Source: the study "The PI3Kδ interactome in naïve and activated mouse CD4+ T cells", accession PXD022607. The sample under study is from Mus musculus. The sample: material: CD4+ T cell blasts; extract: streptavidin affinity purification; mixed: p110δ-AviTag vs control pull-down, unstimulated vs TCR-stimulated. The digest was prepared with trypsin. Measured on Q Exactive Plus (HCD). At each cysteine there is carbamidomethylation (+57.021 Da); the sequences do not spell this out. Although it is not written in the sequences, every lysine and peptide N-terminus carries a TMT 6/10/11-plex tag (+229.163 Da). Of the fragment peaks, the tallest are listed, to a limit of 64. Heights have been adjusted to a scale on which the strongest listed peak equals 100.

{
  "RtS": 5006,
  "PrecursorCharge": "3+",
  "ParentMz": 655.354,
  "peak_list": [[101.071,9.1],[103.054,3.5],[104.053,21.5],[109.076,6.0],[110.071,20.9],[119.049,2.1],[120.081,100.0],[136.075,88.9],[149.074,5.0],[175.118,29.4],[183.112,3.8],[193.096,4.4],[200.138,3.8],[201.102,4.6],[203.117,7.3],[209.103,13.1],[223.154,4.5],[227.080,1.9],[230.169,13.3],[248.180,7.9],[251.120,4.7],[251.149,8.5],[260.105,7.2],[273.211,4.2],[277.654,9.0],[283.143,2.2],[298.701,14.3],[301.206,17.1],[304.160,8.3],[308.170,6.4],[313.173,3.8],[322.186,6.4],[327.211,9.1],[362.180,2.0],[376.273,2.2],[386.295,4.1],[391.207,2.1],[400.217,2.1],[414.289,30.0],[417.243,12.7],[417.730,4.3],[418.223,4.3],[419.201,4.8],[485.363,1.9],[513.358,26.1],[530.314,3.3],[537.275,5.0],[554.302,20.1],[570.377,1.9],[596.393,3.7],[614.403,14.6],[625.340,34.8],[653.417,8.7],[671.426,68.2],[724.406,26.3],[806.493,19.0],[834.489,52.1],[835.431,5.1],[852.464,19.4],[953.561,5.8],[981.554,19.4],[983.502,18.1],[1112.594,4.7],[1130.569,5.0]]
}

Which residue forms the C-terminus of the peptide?
Arginine (R)

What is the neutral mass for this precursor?
Result 1963.040 Da; calc: (m/z − 1.00728) × 3.

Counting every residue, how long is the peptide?
It has 15 residues.

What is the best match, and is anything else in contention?
ALVTGYFMQVAHLER
Estimated confidence: high

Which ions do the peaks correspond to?
175.118 → y1
304.160 → y2
417.243 → y3
554.302 → y4
277.654 → y4++
625.340 → y5
313.173 → y5++
724.406 → y6
852.464 → y7
983.502 → y8
1130.569 → y9
301.206 → b1
414.289 → b2
513.358 → b3
614.403 → b4
671.426 → b5
834.489 → b6
981.554 → b7
1112.594 → b8
400.217 → y3-NH3
537.275 → y4-NH3
835.431 → y7-NH3
417.730 → y7-H2O++
418.223 → y7-NH3++
596.393 → b4-H2O
653.417 → b5-H2O
273.211 → a1
386.295 → a2
485.363 → a3
806.493 → a6
953.561 → a7
209.103 → int(AH)
223.154 → int(HL-CO)
251.149 → int(HL)
260.105 → int(MQ)
308.170 → int(VAH)
322.186 → int(AHL)
101.071 → imm. Q
104.053 → imm. M
110.071 → imm. H
120.081 → imm. F
136.075 → imm. Y
230.169 → whole tag

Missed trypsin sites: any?
No.